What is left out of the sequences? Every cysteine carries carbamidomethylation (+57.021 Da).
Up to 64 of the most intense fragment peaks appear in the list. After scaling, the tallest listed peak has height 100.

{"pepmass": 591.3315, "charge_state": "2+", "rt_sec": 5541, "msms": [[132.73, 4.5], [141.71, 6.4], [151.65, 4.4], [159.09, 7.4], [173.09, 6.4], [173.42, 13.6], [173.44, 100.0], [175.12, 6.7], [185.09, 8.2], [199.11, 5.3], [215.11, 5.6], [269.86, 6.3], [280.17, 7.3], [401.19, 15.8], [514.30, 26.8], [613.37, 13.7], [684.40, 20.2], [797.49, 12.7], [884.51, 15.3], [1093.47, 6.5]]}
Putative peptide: EAPSLAVPLER - very high, 99%
Modifications: none; Calculated mass: 1180.6452 Da; Explained intensity: 35%; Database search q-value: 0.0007; Protein match: Ubiquitin carboxyl-terminal hydrolase 42 (Usp42, B2RQC2); Protein positions: 1128-1138; Protein's organism: Mus musculus
Fragment ions:
175.12	y1
514.30	y4
613.37	y5
684.40	y6
797.49	y7
884.51	y8
173.09	a2

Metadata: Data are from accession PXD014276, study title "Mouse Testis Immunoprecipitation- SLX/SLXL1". The sample derives from Mus musculus. The sample: material: testis lysate; treatment: SLX/SLXL1 antibody immunoprecipitation. The digestion used trypsin. Method used for fragmentation: HCD.